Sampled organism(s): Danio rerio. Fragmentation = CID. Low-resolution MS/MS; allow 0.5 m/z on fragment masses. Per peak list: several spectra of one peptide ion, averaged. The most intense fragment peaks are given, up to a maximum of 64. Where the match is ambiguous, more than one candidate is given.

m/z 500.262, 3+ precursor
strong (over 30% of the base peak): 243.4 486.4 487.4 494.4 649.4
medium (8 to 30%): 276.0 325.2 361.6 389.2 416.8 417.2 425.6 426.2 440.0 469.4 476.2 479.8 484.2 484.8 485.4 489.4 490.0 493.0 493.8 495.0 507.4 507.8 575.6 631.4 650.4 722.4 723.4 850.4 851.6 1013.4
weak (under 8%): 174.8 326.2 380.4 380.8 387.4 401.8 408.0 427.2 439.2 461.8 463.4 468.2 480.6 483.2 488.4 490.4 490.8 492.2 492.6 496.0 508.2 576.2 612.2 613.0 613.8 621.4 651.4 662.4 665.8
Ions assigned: 486.4 (y4); 649.4 (y5 +Y); 325.2 (y5++); 440.0 (y7++ +TQ); 612.2 (y10++ +VDM); 276.0 (b2 +FK); 621.4 (b5 +VDM); 722.4 (b6 +T); 361.6 (b6++); 850.4 (b7 +Q); 425.6 (b7++); 1013.4 (b8 +Y); 507.4 (b8++); 468.2 (y4-H2O); 631.4 (y5-H2O); 416.8 (b7-H2O++); 389.2 (y3 or y6++); 494.4 (prec-H2O+++); 487.4 (y4 isotope); 650.4 (y5 isotope); 851.6 (b7 isotope)
Proposed peptide: FKVDMTQYPTIR - very strong
Mods: none | Chemical formula: C68H107N17O19S | Bond coverage: 5 of 11 | Order not shown by the fragments: F1-K2, V3-M5, P9-R12